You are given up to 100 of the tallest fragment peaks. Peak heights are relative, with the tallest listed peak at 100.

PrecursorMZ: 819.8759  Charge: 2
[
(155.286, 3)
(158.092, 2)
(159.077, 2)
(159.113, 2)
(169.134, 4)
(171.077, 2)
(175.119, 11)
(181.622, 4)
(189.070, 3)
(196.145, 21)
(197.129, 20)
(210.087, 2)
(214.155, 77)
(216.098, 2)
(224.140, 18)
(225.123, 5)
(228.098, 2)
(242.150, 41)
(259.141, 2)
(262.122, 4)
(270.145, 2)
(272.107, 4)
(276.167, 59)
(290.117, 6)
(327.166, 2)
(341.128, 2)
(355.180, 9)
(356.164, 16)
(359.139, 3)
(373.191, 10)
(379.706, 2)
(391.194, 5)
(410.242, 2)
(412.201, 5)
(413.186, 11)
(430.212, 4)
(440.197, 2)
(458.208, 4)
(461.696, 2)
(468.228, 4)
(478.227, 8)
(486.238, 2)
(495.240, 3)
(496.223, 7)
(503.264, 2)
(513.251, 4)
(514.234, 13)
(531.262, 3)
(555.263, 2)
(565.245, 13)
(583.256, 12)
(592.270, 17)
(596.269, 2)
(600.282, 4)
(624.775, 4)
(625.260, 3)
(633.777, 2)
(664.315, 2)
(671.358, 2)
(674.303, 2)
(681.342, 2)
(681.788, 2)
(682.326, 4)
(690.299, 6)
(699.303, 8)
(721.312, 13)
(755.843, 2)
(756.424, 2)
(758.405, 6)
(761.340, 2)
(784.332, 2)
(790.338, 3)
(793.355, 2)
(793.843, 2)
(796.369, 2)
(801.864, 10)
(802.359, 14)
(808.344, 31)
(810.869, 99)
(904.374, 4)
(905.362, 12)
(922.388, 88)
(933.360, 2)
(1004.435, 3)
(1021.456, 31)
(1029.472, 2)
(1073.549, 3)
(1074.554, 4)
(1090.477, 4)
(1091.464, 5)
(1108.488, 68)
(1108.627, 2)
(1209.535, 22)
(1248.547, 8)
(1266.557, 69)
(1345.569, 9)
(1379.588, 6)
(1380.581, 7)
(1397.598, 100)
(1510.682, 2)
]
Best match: QIMGTSVNSENSDTR - 0.99
Chemical formula: C63H107N21O28S
Source protein: Deoxynucleotidyltransferase terminal-interacting protein 2 (Dnttip2, G3IG95)
Residues: 222-236
Taxon: Cricetulus griseus
Measured neutral mass: 1637.737 Da
Ion assignments: {"y13": 1397.60, "precursor-H2O^2+": 810.87, "y8": 922.39, "a2": 214.16, "y12": 1266.56, "y10": 1108.49, "y2": 276.17, "b2": 242.15, "y7": 808.34, "y9": 1021.46, "y11": 1209.54, "b2-H2O": 224.14, "y5": 592.27, "b3-NH3": 356.16, "b5-NH3": 514.23, "y6": 721.31, "y8-NH3": 905.36, "y1": 175.12, "b4-NH3": 413.19, "b3": 373.19, "b13-H2O": 1345.57, "b3-H2O": 355.18, "y4": 478.23, "y13^2+": 699.30, "b12": 1248.55, "y13-NH3": 1380.58, "y13-H2O^2+": 690.30, "y13-H2O": 1379.59, "internal MGT": 290.12, "y10-NH3": 1091.46, "b4-H2O": 412.20, "b2-NH3": 225.12, "y3": 391.19, "internal MGT-H2O": 272.11, "b4": 430.21, "y10-H2O": 1090.48, "b5-H2O": 513.25, "y8-H2O": 904.37, "y12-H2O^2+": 624.78, "b6-H2O": 600.28, "b5": 531.26, "internal MG": 189.07, "y7-H2O": 790.34, "y9-NH3": 1004.44, "internal GT": 159.08, "y14": 1510.68, "y14^2+": 755.84, "y12^2+": 633.78, "b10-H2O": 1029.47, "y11-H2O^2+": 596.27, "y1-NH3": 158.09, "a5": 503.26, "y8^2+": 461.70, "y2-NH3": 259.14}

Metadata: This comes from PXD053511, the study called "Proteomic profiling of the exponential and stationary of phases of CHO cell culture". Species sampled: Cricetulus griseus. Experimental condition: strain: CHO-K1GS (non-antibody producing); material: cell pellet; medium: CD FortiCHO with 4 mM L-glutamine; treatment: cycloheximide before harvest; dose: 100 µg/ml for 5 min; time: 96 h (exponential phase). Enzymatic digestion was performed using trypsin. How were the spectra acquired? On Orbitrap Eclipse, using HCD.